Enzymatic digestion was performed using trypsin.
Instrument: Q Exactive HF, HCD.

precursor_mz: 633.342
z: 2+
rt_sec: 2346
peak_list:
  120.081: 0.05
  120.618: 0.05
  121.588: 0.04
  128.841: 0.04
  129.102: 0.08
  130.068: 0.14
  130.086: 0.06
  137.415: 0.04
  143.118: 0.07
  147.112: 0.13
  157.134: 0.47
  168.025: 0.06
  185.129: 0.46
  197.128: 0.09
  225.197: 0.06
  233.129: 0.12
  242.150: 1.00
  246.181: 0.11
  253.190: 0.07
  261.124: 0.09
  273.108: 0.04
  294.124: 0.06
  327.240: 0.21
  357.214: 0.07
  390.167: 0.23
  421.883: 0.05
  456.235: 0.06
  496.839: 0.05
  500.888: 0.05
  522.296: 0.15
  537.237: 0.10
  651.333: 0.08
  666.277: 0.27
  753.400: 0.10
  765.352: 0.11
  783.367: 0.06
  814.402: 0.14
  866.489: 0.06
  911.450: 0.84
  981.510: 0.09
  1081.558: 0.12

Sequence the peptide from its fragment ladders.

The uncharged mass of the precursor at m/z 633.342 (2+) is 1264.669 Da.

y series, C-terminal residue first, counted from water plus a proton (19.018):
y1 147.112: +128.094 = K
y2 246.181: +99.069 = V
y4 522.296: +276.115 = a gap, perhaps E + F
y5 651.333: +129.037 = E
y6 814.402: +163.069 = Y
y7 911.450: +97.048 = P
y9 1081.558: +170.108 = a gap, perhaps A + V, or G + L/I
The gap from the last y ion to the whole peptide (MH+) is 184.12, which corresponds to a gap, perhaps A + L/I

b-ion series, N-terminus onward, starting at 1.007 (a proton):
b2 185.129: +184.122 = a gap, perhaps A + L/I
b3 242.150: +57.021 = G

From b 242.150, y 911.450 and the neutral mass: 113.08 = L/I

These steps get as far as [184.122 Da]GLPYE[276.115 Da]VK, leaving the gaps open. L is written for L/I.

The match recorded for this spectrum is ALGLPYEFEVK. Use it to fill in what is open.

184.122 Da is AL, whose residues add up to 184.121.
276.115 Da is FE, whose residues add up to 276.111.
Total: 1264.670 Da calculated, 1264.669 Da from the precursor.

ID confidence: almost certain, 99%
Marked peaks:
- 120.08: immonium F
- 129.10: y1-H2O
- 130.09: y1-NH3
- 147.11: y1
- 157.13: a2
- 185.13: b2
- 233.13: internal-PY-CO
- 242.15: b3
- 246.18: y2
- 261.12: internal-PY
- 357.21: y3-H2O
- 390.17: internal-PYE
- 456.24: y7 2+
- 522.30: y4
- 537.24: internal-PYEF
- 651.33: y5
- 666.28: internal-PYEFE
- 814.40: y6
- 911.45: y7
- 1081.56: y9